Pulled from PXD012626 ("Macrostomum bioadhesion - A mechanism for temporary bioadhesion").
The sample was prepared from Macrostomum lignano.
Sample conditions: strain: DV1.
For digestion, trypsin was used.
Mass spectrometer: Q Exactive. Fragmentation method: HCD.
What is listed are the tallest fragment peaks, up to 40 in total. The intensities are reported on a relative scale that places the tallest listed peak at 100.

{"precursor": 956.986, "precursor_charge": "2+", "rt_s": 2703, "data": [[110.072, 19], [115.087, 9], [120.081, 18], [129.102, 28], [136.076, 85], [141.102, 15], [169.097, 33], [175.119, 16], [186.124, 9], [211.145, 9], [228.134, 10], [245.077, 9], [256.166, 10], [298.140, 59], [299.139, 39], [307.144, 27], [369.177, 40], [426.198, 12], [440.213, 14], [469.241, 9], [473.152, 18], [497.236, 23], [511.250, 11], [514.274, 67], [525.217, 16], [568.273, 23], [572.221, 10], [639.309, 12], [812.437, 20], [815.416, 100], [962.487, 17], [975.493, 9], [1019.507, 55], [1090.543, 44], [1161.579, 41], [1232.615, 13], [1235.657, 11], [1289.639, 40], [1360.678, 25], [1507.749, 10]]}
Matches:
1. AALPAEAGAAAGFPGFPGAGGR (confidence 99%)
Mods: none
Formula: C86H129N25O25
Calculated mass: 1911.9591 Da
Bonds covered: 11 of 21
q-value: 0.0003
Observed mass: 1911.957 Da
Residues whose order the peaks leave open: A1-L3, P4-E6, P14-F16, P17-G21
Assignments:
115.087 a2
120.081 imm. F
141.102 internal-PA-CO
169.097 internal-PA
175.119 y1
211.145 internal-LP
256.166 b3
298.140 internal-PAE
369.177 internal-PAEA
426.198 internal-PAEAG
497.236 internal-PAEAGA
514.274 y6
815.416 y9
962.487 y10
1019.507 y11
1090.543 y12
1161.579 y13
1232.615 y14
1289.639 y15
1360.678 y16